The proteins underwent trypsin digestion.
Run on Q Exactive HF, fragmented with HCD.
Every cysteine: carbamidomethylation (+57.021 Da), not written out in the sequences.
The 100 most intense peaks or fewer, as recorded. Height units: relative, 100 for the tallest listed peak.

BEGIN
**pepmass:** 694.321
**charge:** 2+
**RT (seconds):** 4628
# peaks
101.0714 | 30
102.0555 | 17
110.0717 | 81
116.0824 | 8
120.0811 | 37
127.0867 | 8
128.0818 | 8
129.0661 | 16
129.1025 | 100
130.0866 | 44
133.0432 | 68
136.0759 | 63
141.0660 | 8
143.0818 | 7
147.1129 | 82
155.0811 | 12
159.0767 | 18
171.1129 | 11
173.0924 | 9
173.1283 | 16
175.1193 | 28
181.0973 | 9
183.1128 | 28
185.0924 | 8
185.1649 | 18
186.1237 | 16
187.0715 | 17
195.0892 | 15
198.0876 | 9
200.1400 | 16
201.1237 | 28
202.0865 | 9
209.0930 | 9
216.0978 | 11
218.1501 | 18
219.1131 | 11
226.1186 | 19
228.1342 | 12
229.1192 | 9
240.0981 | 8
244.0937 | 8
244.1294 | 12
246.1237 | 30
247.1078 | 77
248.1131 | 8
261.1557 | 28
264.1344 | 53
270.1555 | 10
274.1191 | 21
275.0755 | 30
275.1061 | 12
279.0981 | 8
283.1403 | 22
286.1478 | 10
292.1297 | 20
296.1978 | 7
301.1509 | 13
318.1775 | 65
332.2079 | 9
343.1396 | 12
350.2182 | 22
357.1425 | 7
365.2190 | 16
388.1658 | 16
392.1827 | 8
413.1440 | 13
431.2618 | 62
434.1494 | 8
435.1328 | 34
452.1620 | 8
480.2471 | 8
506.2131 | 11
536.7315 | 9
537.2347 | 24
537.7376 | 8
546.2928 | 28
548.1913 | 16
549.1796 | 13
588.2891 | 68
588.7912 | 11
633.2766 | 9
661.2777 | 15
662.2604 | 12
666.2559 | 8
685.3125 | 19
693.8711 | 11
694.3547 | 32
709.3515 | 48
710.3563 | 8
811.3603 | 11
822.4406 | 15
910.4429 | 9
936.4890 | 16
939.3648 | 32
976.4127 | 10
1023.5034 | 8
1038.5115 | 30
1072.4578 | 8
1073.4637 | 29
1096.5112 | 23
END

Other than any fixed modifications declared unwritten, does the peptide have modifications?
No modifications to list.

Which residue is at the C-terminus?
Lysine [K].

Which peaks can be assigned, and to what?
y1-H2O 129.1025, y1 147.1129, imm(C(cam)) 133.0432, y3 318.1775, imm(Y) 136.0759, y4 431.2618, a2 264.1344, y6 709.3515, y1-NH3 130.0866, b3-NH3 435.1328, b7-H2O 939.3648, a1 101.0714, y2 261.1557, y5 546.2928, y9 1096.5112, b2-H2O 274.1191, b2 292.1297, precursor-H2O++ 685.3125, b4-H2O 548.1913, y8 936.4890, internal-CNI 388.1658, b5-H2O 661.2777, y7 822.4406, y3-NH3 301.1509, b4-NH3 549.1796, b5-NH3 662.2604, b2-NH3 275.1061, y2-NH3 244.1294, internal-IYD 392.1827, y6 iso1 710.3563, b3-H2O 434.1494, b3 452.1620

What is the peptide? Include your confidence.
QYCNIYDIGNK
P(correct): 99%

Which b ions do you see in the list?
b2 and b3.